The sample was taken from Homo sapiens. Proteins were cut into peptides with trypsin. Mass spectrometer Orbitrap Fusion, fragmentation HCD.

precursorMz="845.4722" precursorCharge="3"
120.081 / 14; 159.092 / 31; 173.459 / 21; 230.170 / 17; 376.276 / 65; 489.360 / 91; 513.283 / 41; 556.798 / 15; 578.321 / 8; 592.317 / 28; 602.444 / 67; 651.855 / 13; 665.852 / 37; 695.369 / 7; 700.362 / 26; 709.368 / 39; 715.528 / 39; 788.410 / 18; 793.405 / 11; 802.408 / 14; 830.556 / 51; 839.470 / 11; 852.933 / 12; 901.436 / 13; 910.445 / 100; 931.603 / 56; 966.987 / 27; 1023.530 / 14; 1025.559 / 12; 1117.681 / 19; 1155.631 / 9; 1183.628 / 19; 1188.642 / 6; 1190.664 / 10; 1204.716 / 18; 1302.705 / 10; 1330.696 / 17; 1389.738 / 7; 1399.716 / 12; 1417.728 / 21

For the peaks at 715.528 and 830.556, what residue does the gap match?
Delta = 115.028; match: aspartate (D) (residue mass 115.027).

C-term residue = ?
Lysine (K).

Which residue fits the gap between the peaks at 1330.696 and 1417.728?
With a residue mass of 87.032, serine (S) matches the gap of 87.032.

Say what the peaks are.
m/z 376.276: y1
m/z 489.360: y2
m/z 602.444: y3
m/z 715.528: y4
m/z 830.556: y5
m/z 931.603: y6
m/z 1117.681: y7
m/z 1204.716: y8
m/z 1025.559: b7
m/z 513.283: b7^2
m/z 556.798: b8^2
m/z 1183.628: b9
m/z 592.317: b9^2
m/z 1330.696: b10
m/z 665.852: b10^2
m/z 1417.728: b11
m/z 709.368: b11^2
m/z 802.408: b12^2
m/z 852.933: b13^2
m/z 910.445: b14^2
m/z 966.987: b15^2
m/z 1023.530: b16^2
m/z 1399.716: b11-H2O
m/z 700.362: b11-H2O^2
m/z 793.405: b12-H2O^2
m/z 901.436: b14-H2O^2
m/z 1155.631: a9
m/z 1302.705: a10
m/z 1389.738: a11
m/z 839.470: precursor-H2O^3
m/z 120.081: Imm-F
m/z 159.092: Imm-W
m/z 230.170: cleaved tag

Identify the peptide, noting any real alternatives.
[TMT6plex]-IRPEGQDSAFSWTDLLLK[TMT6plex], confident

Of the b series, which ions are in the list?
b7, b8, b9, b10, b11, b12, b13, b14, b15 and b16.

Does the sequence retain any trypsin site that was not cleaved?
No.

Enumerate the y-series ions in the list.
y1, y2, y3, y4, y5, y6, y7 and y8.